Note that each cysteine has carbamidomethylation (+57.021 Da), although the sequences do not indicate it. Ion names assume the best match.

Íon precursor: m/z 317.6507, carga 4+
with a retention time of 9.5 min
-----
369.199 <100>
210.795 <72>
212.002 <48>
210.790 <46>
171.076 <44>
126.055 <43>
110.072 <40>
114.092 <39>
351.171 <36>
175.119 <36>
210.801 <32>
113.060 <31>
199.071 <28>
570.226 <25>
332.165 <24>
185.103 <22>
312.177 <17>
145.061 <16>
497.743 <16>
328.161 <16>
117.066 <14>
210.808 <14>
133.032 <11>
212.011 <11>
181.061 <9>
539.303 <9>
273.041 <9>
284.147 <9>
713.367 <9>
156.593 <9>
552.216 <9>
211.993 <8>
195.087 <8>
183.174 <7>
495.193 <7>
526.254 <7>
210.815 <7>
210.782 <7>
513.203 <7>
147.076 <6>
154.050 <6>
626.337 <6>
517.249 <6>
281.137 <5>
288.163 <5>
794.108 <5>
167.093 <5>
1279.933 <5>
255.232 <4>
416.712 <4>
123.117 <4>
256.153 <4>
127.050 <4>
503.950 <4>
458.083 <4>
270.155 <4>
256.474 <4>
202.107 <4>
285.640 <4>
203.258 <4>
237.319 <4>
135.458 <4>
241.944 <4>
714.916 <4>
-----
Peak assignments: 175.119 (y1 +R) | 312.177 (y2 +H) | 156.593 (y2++) | 369.199 (y3 +G) | 185.103 (y3++) | 539.303 (y5 +GL) | 270.155 (y5++) | 626.337 (y6 +S) | 713.367 (y7 +S) | 284.147 (y8+++ +H) | 497.743 (y10++ +SG) | 332.165 (y10+++) | 526.254 (y11++ +G) | 351.171 (y11+++) | 416.712 (y8-H2O++) | 517.249 (y11-H2O++) | 199.071 (b2-H2O) | 110.072 (Imm-H)
Candidate peptides:
1. ESGSGHSSGLGHR (high)
Mods: none
Chemical formula: C49H78N20O20
Source protein: Hornerin (HRNR, Q86YZ3)

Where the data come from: The biological material was derived from Homo sapiens. Recorded for this sample: strain: U2OS; material: cells; extract: SUMO-modified peptides enriched; method: Q Exactive HF, fractionated; fraction: fraction 1. Fragmentation type: HCD.